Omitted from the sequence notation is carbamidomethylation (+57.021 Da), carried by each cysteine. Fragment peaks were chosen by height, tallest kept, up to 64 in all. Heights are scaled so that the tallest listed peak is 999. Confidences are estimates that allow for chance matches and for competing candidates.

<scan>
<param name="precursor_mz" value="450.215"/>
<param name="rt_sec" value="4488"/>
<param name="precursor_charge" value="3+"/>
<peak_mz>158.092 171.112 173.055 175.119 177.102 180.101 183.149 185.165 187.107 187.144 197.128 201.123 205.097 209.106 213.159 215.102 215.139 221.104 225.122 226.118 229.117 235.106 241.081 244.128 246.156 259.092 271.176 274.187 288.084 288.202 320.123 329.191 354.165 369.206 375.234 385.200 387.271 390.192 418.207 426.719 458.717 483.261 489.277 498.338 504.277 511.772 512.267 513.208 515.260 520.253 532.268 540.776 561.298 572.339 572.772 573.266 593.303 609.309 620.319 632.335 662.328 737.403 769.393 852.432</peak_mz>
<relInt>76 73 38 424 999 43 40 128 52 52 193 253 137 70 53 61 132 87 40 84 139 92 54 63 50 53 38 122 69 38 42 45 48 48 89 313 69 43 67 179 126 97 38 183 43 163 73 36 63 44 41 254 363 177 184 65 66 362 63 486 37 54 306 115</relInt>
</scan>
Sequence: GFDLM(+15.99)HAGESIR [99%]
Chemical formula: C57H89N17O19S | Intensity explained: 60% | Cleavages seen: 10 of 11 | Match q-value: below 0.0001
Matched peaks:
| m/z | ion |
|---|---|
| 177.102 | a2 |
| 632.335 | y6 |
| 175.119 | y1 |
| 561.298 | y5 |
| 385.200 | y7(2+) |
| 769.393 | y7 |
| 540.776 | y10-CH4SO(2+) |
| 201.123 | int. SI |
| 572.772 | y10(2+) |
| 426.719 | y8-CH4SO(2+) |
| 229.117 | int. DL |
| 205.097 | b2 |
| 458.717 | y8(2+) |
| 852.432 | y8-CH4SO |
| 483.261 | y9-CH4SO(2+) |
| 375.234 | y3 |
| 158.092 | y1-NH3 |
| 515.260 | y9(2+) |
| 244.128 | y4-NH3(2+) |
| 504.277 | y4 |
| 320.123 | b3 |
| 271.176 | y2-NH3 |
| 288.202 | y2 |
| 513.208 | int. DLM(+15.99)H |

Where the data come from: Species listed for the study: Alteromonas macleodii and Ruegeria pomeroyi DSS-3. Two copiotrophic marine bacteria, Ruegeria pomeroyi DSS-3 and Alteromonas macleodii MIT1002, were grown in batch culture on glucose, acetate, or both at equal carbon equivalents. Growth, uptake, respiration and gene and protein expression were followed through the growth cycle to understand determinants of bacterial growth and carbon use efficiency. Proteomes of biological triplicates were measured by label-free LC-MS/MS. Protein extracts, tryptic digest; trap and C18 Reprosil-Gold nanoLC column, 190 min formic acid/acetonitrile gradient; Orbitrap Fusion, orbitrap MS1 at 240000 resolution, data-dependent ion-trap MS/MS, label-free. The sample: strain: DSS-3; material: cells; medium: acetate. The proteins underwent trypsin digestion. MS instrument: Orbitrap Fusion.